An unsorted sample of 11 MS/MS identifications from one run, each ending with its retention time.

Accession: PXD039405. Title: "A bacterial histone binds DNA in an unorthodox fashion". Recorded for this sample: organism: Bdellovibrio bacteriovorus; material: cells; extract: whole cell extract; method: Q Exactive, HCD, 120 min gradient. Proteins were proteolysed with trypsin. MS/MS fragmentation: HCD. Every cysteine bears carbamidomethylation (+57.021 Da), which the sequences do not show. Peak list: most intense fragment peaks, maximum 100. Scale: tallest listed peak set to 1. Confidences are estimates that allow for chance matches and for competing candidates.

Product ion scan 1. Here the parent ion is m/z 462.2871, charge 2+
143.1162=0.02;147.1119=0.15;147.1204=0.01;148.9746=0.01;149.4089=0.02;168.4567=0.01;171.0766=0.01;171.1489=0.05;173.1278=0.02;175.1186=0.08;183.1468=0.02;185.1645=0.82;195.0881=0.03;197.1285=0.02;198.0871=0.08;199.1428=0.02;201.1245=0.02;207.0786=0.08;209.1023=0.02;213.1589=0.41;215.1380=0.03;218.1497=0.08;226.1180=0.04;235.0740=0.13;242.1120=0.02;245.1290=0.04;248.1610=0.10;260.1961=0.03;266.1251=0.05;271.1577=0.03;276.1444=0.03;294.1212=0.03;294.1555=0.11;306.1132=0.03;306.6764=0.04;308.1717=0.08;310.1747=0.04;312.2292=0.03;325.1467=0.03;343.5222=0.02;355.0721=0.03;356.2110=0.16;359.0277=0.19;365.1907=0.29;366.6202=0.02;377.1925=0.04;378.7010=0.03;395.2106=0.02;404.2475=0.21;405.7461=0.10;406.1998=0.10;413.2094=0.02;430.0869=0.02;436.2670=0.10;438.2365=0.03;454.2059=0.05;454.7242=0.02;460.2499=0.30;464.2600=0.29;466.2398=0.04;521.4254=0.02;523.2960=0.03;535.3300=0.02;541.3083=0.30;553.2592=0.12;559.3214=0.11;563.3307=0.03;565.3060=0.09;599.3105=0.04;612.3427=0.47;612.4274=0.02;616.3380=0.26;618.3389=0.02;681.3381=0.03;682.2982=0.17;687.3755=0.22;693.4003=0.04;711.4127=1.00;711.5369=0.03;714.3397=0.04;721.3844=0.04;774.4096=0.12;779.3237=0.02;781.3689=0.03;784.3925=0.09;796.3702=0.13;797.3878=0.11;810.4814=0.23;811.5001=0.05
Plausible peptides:
1) IVVAHGVTK | 99%
Labelled peaks: 147.1119 [y1], 171.1489 [int(VV-CO)], 173.1278 [int(VT-CO)], 185.1645 [a2], 195.0881 [int(HG)], 199.1428 [int(VV)], 201.1245 [int(VT)], 209.1023 [int(AH)], 213.1589 [b2], 248.1610 [y2], 266.1251 [int(AHG)], 271.1577 [y5^2], 294.1555 [int(HGV)], 306.6764 [y6^2], 308.1717 [int(VAH)], 312.2292 [b3], 356.2110 [y7^2], 365.1907 [int(VAHG)], 404.2475 [y4], 405.7461 [y8^2], 523.2960 [y5-H2O], 541.3083 [y5], 612.3427 [y6], 693.4003 [y7-H2O], 711.4127 [y7], 810.4814 [y8]
RT (min): 39.6

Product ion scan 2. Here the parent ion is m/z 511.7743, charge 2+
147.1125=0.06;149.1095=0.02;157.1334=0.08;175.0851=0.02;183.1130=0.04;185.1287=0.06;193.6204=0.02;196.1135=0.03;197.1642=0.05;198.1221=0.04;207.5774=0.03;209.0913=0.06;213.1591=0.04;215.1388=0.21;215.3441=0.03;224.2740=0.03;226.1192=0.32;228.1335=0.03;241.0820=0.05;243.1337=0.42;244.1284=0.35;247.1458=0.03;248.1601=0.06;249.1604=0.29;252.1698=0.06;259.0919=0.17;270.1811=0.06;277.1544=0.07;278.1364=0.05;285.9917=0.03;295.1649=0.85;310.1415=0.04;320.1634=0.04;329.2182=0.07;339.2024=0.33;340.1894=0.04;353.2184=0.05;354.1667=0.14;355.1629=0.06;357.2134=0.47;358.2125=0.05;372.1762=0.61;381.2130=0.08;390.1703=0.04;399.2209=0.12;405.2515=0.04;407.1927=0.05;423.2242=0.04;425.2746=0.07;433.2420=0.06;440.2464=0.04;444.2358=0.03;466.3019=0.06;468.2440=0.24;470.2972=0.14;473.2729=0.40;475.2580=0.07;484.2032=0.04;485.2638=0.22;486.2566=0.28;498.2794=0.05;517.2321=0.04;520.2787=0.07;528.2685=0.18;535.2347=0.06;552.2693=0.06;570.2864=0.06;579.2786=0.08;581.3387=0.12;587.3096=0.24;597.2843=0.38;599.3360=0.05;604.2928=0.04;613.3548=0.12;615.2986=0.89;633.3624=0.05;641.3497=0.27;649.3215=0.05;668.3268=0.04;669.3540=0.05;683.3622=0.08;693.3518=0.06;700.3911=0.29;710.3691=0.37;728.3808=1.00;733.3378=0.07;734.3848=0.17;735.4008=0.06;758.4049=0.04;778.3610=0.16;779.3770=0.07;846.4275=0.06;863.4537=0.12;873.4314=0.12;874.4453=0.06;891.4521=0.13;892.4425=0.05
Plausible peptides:
1) DKIEELYL | 99%
Labelled peaks: 215.1388 [int(IE-CO)], 226.1192 [b2-H2O], 241.0820 [int(EE-H2O)], 243.1337 [int(IE)], 244.1284 [b2], 259.0919 [int(EE)], 277.1544 [y2-H2O], 295.1649 [y2], 329.2182 [a3], 339.2024 [b3-H2O], 340.1894 [b3-NH3], 354.1667 [int(IEE-H2O)], 357.2134 [b3], 372.1762 [int(IEE)], 468.2440 [b4-H2O], 485.2638 [int(IEEL)], 486.2566 [b4], 597.2843 [b5-H2O], 615.2986 [b5], 700.3911 [a6], 710.3691 [b6-H2O], 728.3808 [b6], 863.4537 [a7], 873.4314 [b7-H2O], 891.4521 [b7]
RT (min): 114.4

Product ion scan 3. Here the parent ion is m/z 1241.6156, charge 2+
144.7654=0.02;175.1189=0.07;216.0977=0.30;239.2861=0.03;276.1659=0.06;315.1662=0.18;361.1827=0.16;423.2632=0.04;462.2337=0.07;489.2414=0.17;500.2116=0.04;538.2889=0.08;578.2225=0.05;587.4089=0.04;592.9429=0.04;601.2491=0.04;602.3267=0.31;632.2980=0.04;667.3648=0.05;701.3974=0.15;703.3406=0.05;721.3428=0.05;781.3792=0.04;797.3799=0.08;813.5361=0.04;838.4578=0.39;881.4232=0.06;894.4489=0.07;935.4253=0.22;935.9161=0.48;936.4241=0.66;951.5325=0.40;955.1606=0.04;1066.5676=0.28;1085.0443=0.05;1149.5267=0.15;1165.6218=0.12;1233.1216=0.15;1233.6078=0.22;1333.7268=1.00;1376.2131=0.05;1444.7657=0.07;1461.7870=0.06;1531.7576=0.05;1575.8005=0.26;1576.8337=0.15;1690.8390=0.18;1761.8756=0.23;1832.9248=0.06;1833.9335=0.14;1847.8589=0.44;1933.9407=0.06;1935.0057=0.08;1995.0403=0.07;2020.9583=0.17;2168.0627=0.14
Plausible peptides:
1) SQVFSTAADNQPAVDIHVLQGER | 99%
Labelled peaks: 175.1189 [y1], 216.0977 [b2], 315.1662 [b3], 361.1827 [y3], 462.2337 [b4], 489.2414 [y4], 602.3267 [y5], 632.2980 [b6-H2O], 667.3648 [y12^2], 701.3974 [y6], 703.3406 [b7-H2O], 721.3428 [b7], 838.4578 [y7], 951.5325 [y8], 1066.5676 [y9], 1149.5267 [b11], 1165.6218 [y10], 1233.1216 [parent-NH3^2], 1333.7268 [y12], 1444.7657 [y13-NH3], 1461.7870 [y13], 1575.8005 [y14], 1690.8390 [y15], 1761.8756 [y16], 1832.9248 [y17], 1933.9407 [y18], 2168.0627 [y20]
RT (min): 105.3

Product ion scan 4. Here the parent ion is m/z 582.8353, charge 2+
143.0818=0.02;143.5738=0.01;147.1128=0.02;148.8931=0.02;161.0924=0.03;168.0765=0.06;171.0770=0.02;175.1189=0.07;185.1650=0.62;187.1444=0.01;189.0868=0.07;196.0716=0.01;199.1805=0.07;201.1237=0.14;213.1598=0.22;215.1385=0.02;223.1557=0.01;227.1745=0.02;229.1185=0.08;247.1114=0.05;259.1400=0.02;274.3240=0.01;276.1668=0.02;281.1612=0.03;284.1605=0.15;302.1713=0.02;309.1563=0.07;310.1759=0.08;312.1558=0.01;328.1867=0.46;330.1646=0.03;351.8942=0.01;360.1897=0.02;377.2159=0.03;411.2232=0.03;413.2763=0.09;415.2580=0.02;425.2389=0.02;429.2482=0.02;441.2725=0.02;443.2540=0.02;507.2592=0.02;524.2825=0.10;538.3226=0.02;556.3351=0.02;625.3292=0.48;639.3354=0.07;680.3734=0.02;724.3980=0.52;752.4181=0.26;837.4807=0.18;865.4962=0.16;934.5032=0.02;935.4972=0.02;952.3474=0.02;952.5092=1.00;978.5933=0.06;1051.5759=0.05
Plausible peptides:
1) LVDIVTFTTR | 99%
Labelled peaks: 175.1189 [y1], 185.1650 [a2], 201.1237 [int(VT)], 213.1598 [b2], 229.1185 [int(DI)], 259.1400 [y2-NH3], 276.1668 [y2], 310.1759 [b3-H2O], 328.1867 [b3], 360.1897 [y3-NH3], 377.2159 [y3], 413.2763 [a4], 441.2725 [b4], 507.2592 [y4-NH3], 524.2825 [y4], 625.3292 [y5], 724.3980 [y6], 837.4807 [y7], 934.5032 [y8-H2O], 952.5092 [y8], 1051.5759 [y9]
RT (min): 114.4

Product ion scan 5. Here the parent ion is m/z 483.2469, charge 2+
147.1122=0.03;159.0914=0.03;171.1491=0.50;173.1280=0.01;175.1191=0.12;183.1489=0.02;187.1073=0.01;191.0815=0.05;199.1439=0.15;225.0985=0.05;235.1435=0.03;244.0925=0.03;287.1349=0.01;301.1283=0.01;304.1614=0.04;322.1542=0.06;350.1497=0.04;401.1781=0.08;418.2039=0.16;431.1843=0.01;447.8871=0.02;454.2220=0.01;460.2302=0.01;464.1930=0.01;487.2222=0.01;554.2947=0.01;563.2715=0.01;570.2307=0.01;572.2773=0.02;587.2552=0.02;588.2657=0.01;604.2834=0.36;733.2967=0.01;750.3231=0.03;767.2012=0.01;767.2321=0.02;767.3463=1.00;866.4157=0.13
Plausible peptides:
1) VVYWNER | 99%
Labelled peaks: 159.0914 [W immonium], 171.1491 [a2], 175.1191 [y1], 199.1439 [b2], 244.0925 [int(NE)], 287.1349 [y2-NH3], 301.1283 [int(WN)], 304.1614 [y2], 322.1542 [int(YW-CO)], 350.1497 [int(YW)], 401.1781 [y3-NH3], 418.2039 [y3], 464.1930 [int(YWN)], 587.2552 [y4-NH3], 604.2834 [y4], 750.3231 [y5-NH3], 767.3463 [y5], 866.4157 [y6]
RT (min): 68.5

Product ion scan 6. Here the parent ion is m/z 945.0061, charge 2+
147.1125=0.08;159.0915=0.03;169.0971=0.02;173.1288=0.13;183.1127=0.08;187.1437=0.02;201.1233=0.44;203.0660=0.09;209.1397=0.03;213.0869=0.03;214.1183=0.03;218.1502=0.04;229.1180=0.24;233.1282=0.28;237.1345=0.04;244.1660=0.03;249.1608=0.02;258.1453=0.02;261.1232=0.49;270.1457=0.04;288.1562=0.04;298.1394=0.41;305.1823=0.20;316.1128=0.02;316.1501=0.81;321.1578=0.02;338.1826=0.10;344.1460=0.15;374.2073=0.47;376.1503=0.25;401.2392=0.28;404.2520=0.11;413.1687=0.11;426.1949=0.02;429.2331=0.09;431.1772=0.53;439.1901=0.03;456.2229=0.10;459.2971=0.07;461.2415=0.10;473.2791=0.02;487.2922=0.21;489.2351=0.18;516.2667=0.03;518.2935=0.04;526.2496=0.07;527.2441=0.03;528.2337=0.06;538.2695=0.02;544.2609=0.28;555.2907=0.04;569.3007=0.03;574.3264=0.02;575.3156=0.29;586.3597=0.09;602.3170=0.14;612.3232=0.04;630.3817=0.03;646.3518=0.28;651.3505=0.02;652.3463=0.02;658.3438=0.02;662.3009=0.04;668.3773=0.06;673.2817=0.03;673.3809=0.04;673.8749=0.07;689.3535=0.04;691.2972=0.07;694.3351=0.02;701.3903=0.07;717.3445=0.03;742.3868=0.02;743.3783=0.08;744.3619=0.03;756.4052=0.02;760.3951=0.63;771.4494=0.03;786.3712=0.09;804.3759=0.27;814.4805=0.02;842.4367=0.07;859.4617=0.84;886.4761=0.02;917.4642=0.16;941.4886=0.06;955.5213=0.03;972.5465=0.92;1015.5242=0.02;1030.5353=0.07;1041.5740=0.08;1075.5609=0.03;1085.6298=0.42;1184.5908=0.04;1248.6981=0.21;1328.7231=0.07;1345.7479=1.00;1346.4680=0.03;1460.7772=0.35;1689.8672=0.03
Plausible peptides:
1) ISDIDPYIIVNAGNVSAK | 99%
Labelled peaks: 147.1125 [y1], 173.1288 [a2], 183.1127 [b2-H2O], 201.1233 [b2], 203.0660 [int(SD)], 213.0869 [int(DP)], 214.1183 [int(VN)], 218.1502 [y2], 229.1180 [int(DI)], 233.1282 [int(PY-CO)], 258.1453 [int(VSA)], 261.1232 [int(PY)], 288.1562 [a3], 298.1394 [b3-H2O], 305.1823 [y3], 316.1501 [b3], 344.1460 [int(DID)], 374.2073 [int(PYI)], 376.1503 [int(DPY)], 401.2392 [a4], 404.2520 [y4], 429.2331 [b4], 431.1772 [int(SDID)], 487.2922 [int(PYII)], 489.2351 [int(IDPY)], 516.2667 [a5], 518.2935 [y5], 526.2496 [b5-H2O], 544.2609 [b5], 575.3156 [y6], 586.3597 [int(PYIIV)], 646.3518 [y7], 673.3809 [y13^2], 742.3868 [y8-H2O], 760.3951 [y8], 786.3712 [b7-H2O], 804.3759 [b7], 842.4367 [y9-NH3], 859.4617 [y9], 917.4642 [b8], 955.5213 [y10-NH3], 972.5465 [y10], 1030.5353 [b9], 1085.6298 [y11], 1248.6981 [y12], 1328.7231 [y13-NH3], 1345.7479 [y13], 1460.7772 [y14]
RT (min): 123.1

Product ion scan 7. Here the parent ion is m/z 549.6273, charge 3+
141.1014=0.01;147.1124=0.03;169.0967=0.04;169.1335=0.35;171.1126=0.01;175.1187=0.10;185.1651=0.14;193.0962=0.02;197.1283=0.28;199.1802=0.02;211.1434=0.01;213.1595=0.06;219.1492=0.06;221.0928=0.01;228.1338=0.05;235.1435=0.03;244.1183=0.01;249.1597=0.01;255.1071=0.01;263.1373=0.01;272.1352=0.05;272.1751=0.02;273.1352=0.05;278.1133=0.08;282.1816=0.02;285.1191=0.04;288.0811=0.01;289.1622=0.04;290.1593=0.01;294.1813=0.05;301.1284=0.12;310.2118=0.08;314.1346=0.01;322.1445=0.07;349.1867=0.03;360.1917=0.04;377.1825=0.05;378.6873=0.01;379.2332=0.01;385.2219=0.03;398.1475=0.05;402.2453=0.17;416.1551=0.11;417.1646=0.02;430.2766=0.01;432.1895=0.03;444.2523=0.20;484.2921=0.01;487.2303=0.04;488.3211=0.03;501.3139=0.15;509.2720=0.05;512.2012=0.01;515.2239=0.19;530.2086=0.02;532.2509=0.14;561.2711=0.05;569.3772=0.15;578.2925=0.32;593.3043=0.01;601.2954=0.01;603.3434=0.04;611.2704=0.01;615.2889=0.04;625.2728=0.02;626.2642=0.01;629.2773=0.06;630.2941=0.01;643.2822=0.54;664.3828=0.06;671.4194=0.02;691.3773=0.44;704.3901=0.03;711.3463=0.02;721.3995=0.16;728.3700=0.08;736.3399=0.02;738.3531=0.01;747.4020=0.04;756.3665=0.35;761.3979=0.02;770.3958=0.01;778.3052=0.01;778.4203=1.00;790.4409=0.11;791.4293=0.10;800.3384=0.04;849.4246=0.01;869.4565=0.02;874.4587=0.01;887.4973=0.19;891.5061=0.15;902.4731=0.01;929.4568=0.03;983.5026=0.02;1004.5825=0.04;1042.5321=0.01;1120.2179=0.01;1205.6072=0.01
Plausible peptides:
1) HYDVQLIGGYVLNR | 99%
Labelled peaks: 171.1126 [int(IG)], 175.1187 [y1], 185.1651 [int(VL-CO)], 193.0962 [int(GY-CO)], 213.1595 [int(VL)], 221.0928 [int(GY)], 228.1338 [int(VQ)], 235.1435 [int(YV-CO)], 263.1373 [int(YV)], 272.1352 [y2-NH3], 273.1352 [a2], 278.1133 [int(GGY)], 289.1622 [y2], 301.1284 [b2], 322.1445 [b5^2], 377.1825 [int(GGYV)], 378.6873 [b6^2], 385.2219 [y3-NH3], 398.1475 [b3-H2O], 402.2453 [y3], 416.1551 [b3], 484.2921 [y4-NH3], 487.2303 [a4], 501.3139 [y4], 515.2239 [b4], 615.2889 [a5], 625.2728 [b5-H2O], 643.2822 [b5], 664.3828 [y5], 721.3995 [y6], 728.3700 [b13-NH3^2], 738.3531 [b6-H2O], 756.3665 [b6], 761.3979 [y7-NH3], 778.4203 [y7], 869.4565 [b7], 891.5061 [y8], 983.5026 [b9], 1004.5825 [y9]
RT (min): 109.3

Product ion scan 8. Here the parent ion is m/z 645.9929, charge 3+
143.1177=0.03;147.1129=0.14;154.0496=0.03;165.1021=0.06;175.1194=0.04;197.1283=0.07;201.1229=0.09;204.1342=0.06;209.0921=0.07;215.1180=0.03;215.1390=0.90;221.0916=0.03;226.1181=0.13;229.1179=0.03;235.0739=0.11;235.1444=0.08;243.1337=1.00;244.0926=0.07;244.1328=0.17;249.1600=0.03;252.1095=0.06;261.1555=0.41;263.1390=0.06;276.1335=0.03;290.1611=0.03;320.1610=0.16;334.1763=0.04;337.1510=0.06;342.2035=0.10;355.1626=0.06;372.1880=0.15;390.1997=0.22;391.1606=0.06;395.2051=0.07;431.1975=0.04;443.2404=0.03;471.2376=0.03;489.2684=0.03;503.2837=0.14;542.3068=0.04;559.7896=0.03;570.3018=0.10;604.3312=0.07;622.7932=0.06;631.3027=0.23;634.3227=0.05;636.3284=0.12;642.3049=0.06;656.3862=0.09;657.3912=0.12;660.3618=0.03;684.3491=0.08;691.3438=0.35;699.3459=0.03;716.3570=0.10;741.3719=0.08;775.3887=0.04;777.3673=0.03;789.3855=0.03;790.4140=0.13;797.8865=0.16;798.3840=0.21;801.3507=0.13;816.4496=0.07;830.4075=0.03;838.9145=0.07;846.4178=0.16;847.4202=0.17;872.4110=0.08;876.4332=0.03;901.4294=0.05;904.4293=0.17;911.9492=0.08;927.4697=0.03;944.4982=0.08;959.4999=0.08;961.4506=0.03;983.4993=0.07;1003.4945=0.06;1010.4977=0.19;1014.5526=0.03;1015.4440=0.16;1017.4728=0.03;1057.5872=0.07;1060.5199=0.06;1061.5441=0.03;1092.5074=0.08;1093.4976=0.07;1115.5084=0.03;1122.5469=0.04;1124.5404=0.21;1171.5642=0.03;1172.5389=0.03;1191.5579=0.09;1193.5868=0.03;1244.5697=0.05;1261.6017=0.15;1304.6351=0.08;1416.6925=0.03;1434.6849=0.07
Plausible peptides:
1) LEVYGIHNGYVGMIENK | 99%
Labelled peaks: 147.1129 [y1], 201.1229 [int(EV-CO)], 215.1390 [a2], 221.0916 [int(YG)], 229.1179 [int(EV)], 235.1444 [int(VY-CO)], 243.1337 [b2], 244.0926 [int(EN)], 252.1095 [int(HN)], 261.1555 [y2], 263.1390 [int(VY)], 320.1610 [int(VYG)], 334.1763 [int(YGI)], 342.2035 [b3], 372.1880 [y3-H2O], 390.1997 [y3], 431.1975 [int(GMIE)], 471.2376 [int(YGIH)], 503.2837 [y4], 622.7932 [y11-NH3^2], 631.3027 [y11^2], 634.3227 [y5], 691.3438 [y6], 716.3570 [y13^2], 790.4140 [y7], 797.8865 [y14^2], 798.3840 [y14^2 M+1], 838.9145 [y15-NH3^2], 847.4202 [y15^2], 911.9492 [y16^2], 983.4993 [b9], 1010.4977 [y9], 1124.5404 [y10], 1244.5697 [y11-NH3], 1261.6017 [y11]
RT (min): 103.1

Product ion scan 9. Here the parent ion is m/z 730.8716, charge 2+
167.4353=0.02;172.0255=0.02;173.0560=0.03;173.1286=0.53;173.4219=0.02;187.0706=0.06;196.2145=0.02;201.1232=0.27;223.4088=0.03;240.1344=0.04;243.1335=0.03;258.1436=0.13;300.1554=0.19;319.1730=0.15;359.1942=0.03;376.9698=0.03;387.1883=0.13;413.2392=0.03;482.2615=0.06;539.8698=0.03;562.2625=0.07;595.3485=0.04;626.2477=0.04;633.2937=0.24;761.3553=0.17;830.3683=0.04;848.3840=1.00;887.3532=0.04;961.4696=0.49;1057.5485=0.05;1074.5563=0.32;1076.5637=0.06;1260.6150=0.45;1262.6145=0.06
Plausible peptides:
1) TVGELLSQANEGSR | 99%
Labelled peaks: 173.1286 [a2], 187.0706 [int(GE)], 201.1232 [b2], 240.1344 [b3-H2O], 243.1335 [int(EL)], 258.1436 [b3], 300.1554 [int(GEL)], 319.1730 [y3], 359.1942 [a4], 387.1883 [b4], 413.2392 [int(GELL)], 482.2615 [b5-H2O], 562.2625 [y5], 595.3485 [b6-H2O], 633.2937 [y6], 761.3553 [y7], 830.3683 [y8-H2O], 848.3840 [y8], 961.4696 [y9], 1074.5563 [y10], 1260.6150 [y12]
RT (min): 81.4

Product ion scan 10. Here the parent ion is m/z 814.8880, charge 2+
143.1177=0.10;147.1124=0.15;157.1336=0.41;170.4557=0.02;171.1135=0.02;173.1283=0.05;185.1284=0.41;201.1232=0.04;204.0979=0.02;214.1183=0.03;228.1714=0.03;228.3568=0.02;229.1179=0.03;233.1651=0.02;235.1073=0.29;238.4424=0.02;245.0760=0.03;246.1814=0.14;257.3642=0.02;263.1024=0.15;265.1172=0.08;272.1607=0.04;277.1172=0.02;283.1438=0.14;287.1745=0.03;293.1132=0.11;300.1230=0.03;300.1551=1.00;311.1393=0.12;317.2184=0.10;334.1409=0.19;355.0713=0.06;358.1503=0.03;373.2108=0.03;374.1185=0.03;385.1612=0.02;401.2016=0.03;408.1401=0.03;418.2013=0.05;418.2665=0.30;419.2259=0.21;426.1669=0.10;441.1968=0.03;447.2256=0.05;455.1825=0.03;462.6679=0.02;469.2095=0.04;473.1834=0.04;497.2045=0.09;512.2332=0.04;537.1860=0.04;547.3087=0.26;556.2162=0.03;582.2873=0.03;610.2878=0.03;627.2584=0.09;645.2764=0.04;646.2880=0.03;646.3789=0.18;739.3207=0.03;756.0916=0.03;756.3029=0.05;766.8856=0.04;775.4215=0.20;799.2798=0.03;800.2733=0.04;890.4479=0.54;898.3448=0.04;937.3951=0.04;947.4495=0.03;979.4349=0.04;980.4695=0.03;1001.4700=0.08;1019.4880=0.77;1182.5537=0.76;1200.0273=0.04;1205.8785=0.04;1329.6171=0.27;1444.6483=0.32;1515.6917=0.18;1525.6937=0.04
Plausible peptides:
1) IADFYEDEVETAVK | 99%
Labelled peaks: 143.1177 [int(AV-CO)], 147.1124 [y1], 157.1336 [a2], 171.1135 [int(AV)], 185.1284 [b2], 201.1232 [int(EV-CO)], 228.1714 [y2-H2O], 229.1179 [int(EV)], 235.1073 [int(DF-CO)], 245.0760 [int(ED)], 246.1814 [y2], 263.1024 [int(DF)], 265.1172 [int(YE-CO)], 272.1607 [a3], 283.1438 [int(FY-CO)], 293.1132 [int(YE)], 300.1551 [b3], 311.1393 [int(FY)], 317.2184 [y3], 334.1409 [int(ADF)], 374.1185 [int(EDE)], 401.2016 [int(VETA)], 408.1401 [int(YED)], 418.2665 [y4], 419.2259 [a4], 426.1669 [int(DFY)], 447.2256 [b4], 497.2045 [int(ADFY)], 537.1860 [int(YEDE)], 547.3087 [y5], 610.2878 [b5], 646.3789 [y6], 775.4215 [y7], 890.4479 [y8], 1001.4700 [y9-H2O], 1019.4880 [y9], 1182.5537 [y10], 1329.6171 [y11], 1444.6483 [y12], 1515.6917 [y13]
RT (min): 110.9

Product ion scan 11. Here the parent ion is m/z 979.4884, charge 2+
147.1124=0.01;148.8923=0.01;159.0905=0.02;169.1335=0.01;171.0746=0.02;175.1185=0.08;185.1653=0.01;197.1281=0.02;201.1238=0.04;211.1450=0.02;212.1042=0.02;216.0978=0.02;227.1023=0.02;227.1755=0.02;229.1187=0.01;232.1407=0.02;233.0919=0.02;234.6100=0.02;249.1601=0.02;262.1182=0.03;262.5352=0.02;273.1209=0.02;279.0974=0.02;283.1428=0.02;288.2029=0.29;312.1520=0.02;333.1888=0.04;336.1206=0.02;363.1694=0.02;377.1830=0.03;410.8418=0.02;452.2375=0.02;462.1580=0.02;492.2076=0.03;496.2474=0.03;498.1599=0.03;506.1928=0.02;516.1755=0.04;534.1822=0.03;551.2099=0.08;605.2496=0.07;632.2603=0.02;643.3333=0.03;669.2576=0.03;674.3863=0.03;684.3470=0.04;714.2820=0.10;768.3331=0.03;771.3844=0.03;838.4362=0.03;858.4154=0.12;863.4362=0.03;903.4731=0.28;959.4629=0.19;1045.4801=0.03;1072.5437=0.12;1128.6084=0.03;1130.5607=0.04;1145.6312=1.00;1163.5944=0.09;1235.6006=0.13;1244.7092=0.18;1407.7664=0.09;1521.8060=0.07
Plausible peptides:
1) YDGTNYVPNFLSLADIR | 99%
Labelled peaks: 169.1335 [int(VP-CO)], 175.1185 [y1], 197.1281 [int(VP)], 201.1238 [int(LS)], 212.1042 [int(PN)], 216.0978 [int(TN)], 229.1187 [int(DI)], 262.1182 [int(NF)], 273.1209 [int(GTN)], 279.0974 [b2], 288.2029 [y2], 336.1206 [b3], 377.1830 [int(NYV)], 534.1822 [b5-NH3], 551.2099 [b5], 674.3863 [y6], 714.2820 [b6], 1128.6084 [y10-NH3], 1145.6312 [y10], 1244.7092 [y11], 1407.7664 [y12], 1521.8060 [y13]
RT (min): 136.6